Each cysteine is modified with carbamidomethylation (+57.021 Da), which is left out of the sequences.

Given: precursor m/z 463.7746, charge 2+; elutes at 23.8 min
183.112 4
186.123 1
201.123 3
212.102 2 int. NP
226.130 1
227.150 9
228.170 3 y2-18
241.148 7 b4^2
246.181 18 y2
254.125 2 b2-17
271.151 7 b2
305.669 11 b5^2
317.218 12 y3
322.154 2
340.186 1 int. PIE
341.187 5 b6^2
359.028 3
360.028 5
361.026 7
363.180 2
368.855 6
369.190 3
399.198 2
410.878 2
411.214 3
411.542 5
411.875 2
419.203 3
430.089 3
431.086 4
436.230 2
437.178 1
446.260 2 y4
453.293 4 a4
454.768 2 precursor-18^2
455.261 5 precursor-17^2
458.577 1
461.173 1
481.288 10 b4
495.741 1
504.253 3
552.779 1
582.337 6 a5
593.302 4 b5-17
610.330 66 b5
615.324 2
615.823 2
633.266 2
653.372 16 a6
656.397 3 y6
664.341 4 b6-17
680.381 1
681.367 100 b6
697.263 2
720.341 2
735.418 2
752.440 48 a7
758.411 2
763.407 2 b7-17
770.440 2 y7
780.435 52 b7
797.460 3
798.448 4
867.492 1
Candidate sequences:
* RNPIEAVK: secure
Modified residues: none
Molecular formula: C40H71N13O12
Calculated mass: 925.5345 Da
Error: +0.1 ppm
Intensity explained: 79%
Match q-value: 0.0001
Source protein: Calnexin-like protein (CTHT_0053590, G0SBH4)
Protein positions: 495-502
Species: Chaetomium thermophilum
Order not fixed by the main ion series: P3-I4

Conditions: Source species: Thermochaetoides thermophila. Conditions of this sample: material: purified mitochondrial complex I. Cleaved with trypsin. Run on Orbitrap Fusion Lumos, fragmented with HCD.